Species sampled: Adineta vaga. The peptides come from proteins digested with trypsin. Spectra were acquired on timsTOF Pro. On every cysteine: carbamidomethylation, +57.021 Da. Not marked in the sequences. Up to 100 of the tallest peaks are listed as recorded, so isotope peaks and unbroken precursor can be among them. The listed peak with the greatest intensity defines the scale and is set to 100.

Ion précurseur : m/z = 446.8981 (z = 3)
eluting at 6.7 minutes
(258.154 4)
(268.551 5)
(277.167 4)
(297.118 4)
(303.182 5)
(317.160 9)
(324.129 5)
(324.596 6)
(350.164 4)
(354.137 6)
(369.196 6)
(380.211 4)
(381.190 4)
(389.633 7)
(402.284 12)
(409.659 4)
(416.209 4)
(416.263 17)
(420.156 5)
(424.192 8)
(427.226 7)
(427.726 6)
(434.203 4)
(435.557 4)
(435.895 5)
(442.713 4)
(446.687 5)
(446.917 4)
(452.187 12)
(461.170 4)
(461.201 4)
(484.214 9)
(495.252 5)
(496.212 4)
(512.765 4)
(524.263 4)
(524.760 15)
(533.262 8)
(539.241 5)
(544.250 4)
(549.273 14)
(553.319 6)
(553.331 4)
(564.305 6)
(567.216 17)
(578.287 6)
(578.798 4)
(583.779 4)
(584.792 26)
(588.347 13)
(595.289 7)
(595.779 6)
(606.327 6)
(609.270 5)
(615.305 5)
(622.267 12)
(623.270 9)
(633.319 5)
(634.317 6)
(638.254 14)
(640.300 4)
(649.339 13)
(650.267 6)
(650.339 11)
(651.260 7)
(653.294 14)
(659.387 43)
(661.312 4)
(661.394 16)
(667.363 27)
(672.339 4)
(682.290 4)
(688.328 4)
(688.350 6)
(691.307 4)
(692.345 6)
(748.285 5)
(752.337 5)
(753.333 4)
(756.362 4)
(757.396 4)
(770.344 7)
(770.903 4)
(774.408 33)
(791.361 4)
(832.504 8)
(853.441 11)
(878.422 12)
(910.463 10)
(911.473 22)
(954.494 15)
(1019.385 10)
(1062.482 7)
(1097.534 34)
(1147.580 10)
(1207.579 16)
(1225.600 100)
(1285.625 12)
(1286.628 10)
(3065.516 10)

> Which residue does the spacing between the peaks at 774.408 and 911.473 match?
The step is 137.065; histidine (H) has residue mass 137.059 and matches it.

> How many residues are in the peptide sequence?
A total of 13 residues.

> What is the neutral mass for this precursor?
The calculation (m/z − 1.00728) × 3 returns 1337.672 Da.

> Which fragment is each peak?
402.284 → y3+
588.347 → y5+
659.387 → y6+
774.408 → y7+
911.473 → y8+
1097.534 → y10+
549.273 → y10++
584.792 → y11++
1225.600 → y12+
1207.579 → y12-H2O+
324.129 → int. GEH

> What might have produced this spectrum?
LGAGEHDAADVKR, very high

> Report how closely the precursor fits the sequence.
A theoretical m/z of 446.8969 puts the error at +2.8 ppm.

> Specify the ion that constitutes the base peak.
The signal at m/z 1225.600 corresponds to y12+, namely the last 12 residues (GAGEHDAADVKR), charge 1+.

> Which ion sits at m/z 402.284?
The peak at m/z 402.284 is the ion y3+, which here means the last 3 residues (VKR), charge 1+.